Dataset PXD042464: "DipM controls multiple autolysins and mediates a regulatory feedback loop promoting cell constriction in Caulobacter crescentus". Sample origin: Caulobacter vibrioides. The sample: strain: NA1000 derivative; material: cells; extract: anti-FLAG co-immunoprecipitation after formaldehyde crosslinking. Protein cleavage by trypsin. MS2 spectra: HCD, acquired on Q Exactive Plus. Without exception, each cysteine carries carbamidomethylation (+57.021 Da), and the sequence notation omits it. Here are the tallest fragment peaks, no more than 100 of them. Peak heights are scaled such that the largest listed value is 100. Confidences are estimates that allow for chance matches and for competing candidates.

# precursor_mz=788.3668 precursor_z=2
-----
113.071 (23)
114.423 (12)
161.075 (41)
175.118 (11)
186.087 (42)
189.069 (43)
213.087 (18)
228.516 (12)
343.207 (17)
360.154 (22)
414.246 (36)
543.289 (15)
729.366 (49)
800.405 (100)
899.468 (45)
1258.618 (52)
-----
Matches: {"GMEPDFVAWEAPAR": 0.99}
Modifications: none | Mass error: +0.2 ppm | From protein: Hypoxanthine-guanine phosphoribosyltransferase (CCNA_02297, A0A0H3CA25) | Residues: 157-170 | Organism: Caulobacter vibrioides | Neutral mass: 1574.719 Da | Residues whose order the peaks leave open: G1-M2, P4-F6, P12-A13
Fragment matches:
175.12 y1
343.21 y3
414.25 y4
543.29 y5
729.37 y6
800.41 y7
899.47 y8
1258.62 y11
189.07 b2
161.08 a2
213.09 int PD
360.15 int PDF